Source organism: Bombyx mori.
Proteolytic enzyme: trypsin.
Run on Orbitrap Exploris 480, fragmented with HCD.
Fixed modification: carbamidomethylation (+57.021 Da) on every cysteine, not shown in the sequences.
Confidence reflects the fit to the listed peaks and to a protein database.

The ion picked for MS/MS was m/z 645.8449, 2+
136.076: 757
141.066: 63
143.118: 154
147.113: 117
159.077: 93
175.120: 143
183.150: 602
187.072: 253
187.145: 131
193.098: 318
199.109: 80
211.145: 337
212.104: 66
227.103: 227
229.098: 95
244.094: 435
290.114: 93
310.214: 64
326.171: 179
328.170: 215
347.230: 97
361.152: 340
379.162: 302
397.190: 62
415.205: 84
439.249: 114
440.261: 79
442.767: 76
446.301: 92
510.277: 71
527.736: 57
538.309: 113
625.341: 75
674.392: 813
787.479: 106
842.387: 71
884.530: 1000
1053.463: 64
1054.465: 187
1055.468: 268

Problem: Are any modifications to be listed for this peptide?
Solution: Modifications to report: none.

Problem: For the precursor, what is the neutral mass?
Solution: The neutral mass is 1289.675 Da, from (m/z − 1.00728) × 2.

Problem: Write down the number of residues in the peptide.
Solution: 12 residues long.

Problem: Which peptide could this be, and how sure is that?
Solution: ADGYPLPMVSIK [high]

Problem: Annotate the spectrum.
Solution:
884.53,y8
674.39,y6
136.08,Imm-Y
183.15,internal-PL-CO
244.09,b3
211.15,internal-PL
187.07,b2
328.17,internal-PMV
147.11,y1
538.31,internal-PLPMV
787.48,y7
347.23,y3
159.08,a2
446.30,y4
415.21,internal-PMVS
442.77,y8^2
625.34,internal-PLPMVS

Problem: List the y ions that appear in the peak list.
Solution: y1, y3, y4, y6, y7 and y8.

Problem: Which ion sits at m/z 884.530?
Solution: Peak at m/z 884.530, assigned y8: the last 8 residues (PLPMVSIK), charge 1+.

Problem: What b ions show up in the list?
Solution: b2 and b3.